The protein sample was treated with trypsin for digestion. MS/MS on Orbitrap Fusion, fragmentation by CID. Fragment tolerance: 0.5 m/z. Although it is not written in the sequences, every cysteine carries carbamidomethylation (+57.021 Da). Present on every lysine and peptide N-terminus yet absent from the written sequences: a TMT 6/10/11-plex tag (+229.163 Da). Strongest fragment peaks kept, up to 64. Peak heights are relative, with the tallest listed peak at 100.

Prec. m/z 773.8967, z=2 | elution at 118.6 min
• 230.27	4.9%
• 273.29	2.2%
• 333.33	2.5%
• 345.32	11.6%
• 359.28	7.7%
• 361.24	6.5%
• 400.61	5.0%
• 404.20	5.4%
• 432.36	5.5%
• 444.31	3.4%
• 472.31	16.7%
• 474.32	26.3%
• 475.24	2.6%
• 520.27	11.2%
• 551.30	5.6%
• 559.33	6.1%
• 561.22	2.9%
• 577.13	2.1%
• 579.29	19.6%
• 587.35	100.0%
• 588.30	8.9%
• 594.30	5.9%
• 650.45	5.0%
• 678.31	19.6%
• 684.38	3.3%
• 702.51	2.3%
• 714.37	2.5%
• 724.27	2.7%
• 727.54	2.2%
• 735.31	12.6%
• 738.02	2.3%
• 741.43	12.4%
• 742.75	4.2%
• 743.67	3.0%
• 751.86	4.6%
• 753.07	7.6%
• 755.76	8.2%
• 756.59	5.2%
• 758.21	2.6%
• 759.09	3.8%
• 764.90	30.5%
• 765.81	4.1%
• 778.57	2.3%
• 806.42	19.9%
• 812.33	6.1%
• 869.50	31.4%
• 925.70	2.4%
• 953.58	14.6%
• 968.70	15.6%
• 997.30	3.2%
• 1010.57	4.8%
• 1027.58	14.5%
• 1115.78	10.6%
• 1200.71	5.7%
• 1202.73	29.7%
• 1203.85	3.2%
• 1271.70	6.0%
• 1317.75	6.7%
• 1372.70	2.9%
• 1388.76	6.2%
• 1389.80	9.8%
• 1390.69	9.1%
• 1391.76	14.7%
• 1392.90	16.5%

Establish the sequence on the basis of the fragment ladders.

From precursor m/z 773.8967 and charge 2+, the neutral mass comes to 1545.779 Da.

y ions, from the C-terminus, starting at water plus a proton (19.018):
y(n) 594.30: +575.28 = an open gap
y(n) 741.43: +147.13 = F
y(n) 812.33: +70.90 = A
y(n) 869.50: +57.17 = G
y(n) 968.70: +99.20 = V
y(n) 1115.78: +147.08 = F
y(n) 1202.73: +86.95 = S
Last y ion to MH+: 344.06 = D with the terminal +229.16

b series from the N-terminal end, starting value H+ (1.007):
b1 345.32: +344.31 = D with the terminal +229.16
b2 432.36: +87.04 = S
b3 579.29: +146.93 = F
b4 678.31: +99.02 = V
b5 735.31: +57.00 = G
b6 806.42: +71.11 = A
b7 953.58: +147.16 = F
b8 1010.57: +56.99 = G
b(n) 1200.71: +190.14 = an open gap
b(n) 1271.70: +70.99 = A
b(n) 1372.70: +101.00 = T
Last b -> MH+ - H2O (whole peptide): 156.08 = R

Sequence with mass gaps: DSFVGAFG<gap 190.14>ATR.

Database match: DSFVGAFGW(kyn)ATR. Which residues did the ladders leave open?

The gap of 190.14 is W(kyn), calculated 190.074.
The peptide's calculated mass is 1545.778 Da.

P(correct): 90%
Labelled peaks:
345.32 b1
404.20 a2
432.36 b2
520.27 y4-NH3
551.30 a3
561.22 b3-H2O
579.29 b3
594.30 y5
650.45 a4
678.31 b4
735.31 b5
741.43 y6
764.90 precursor-H2O++
778.57 a6
806.42 b6
812.33 y7
869.50 y8
953.58 b7
968.70 y9
1010.57 b8
1115.78 y10
1200.71 b9
1202.73 y11
1203.85 y11 M+1
1271.70 b10
1372.70 b11